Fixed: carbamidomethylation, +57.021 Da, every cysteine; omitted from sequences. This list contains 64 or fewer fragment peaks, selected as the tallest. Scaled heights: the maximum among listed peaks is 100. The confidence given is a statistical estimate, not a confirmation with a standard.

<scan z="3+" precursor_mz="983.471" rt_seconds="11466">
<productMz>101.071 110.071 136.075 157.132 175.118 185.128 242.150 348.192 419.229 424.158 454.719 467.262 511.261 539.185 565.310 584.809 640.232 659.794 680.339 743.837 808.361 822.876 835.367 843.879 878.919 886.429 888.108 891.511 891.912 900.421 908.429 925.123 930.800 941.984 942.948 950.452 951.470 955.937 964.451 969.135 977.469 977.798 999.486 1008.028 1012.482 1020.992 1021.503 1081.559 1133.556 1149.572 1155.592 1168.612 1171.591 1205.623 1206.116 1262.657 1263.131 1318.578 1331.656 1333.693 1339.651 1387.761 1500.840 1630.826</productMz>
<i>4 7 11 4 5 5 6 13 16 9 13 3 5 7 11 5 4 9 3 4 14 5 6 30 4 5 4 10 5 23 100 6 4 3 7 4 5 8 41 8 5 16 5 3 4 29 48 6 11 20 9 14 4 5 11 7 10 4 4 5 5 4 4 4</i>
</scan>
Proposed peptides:
1. (+43.01)-DQHDTFFLRDPAEALQLPMDYVQR | 99%
PTMs: carbamylation on the N-terminus | Formula: C130H194N36O41S | Calculated monoisotopic mass: 2947.3923 Da | Matched intensity: 70% | Backbone bonds with an ion: 17 of 23 | Organism: Homo sapiens | Observed mass: 2947.391 Da | Residues whose order the peaks leave open: L8-D10, P11-A12, P18-M19, Y21-Q23
Marked peaks: y7 at 908.429 | b16++ at 964.451 | b14++ at 843.879 | b17++ at 1020.992 | b15++ at 900.421 | y9 at 1149.572 | p-NH3+++ at 977.798 | b13++ at 808.361 | y7++ at 454.719 | y20++ M+1 at 1206.116 | y4 at 565.310 | imm. Y at 136.075 | y21++ at 1263.131 | b3 at 424.158 | b10++ at 659.794 | b16-NH3++ at 955.937 | b4 at 539.185 | y10 at 1262.657 | imm. H at 110.071 | y18++ at 1081.559 | b14-NH3++ at 835.367 | LQ internal at 242.150 | AL internal at 185.128 | y11 at 1333.693 | y20++ at 1205.623 | p-H2O+++ at 977.469 | y1 at 175.118 | y8++ at 511.261 | b15-NH3++ at 891.912 | y23+++ at 930.800 | b10 at 1318.578 | y22+++ at 888.108 | b5 at 640.232 | b17-NH3++ at 1012.482 | y14 at 1630.826 | AL-CO internal at 157.132 | imm. Q at 101.071 | y22++ at 1331.656 | b12++ at 743.837 | y5 at 680.339 | y17++ at 1008.028

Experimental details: The biological material was derived from Homo sapiens. Conditions of this sample: material: cells; strain: 143B.TK- and its rho0 derivative (mixed); method: SILAC labelling, Q Exactive; silac mix: rho0 cells versus parental 143B.TK- cells. Protease used: trypsin. For these spectra the fragmentation method was HCD.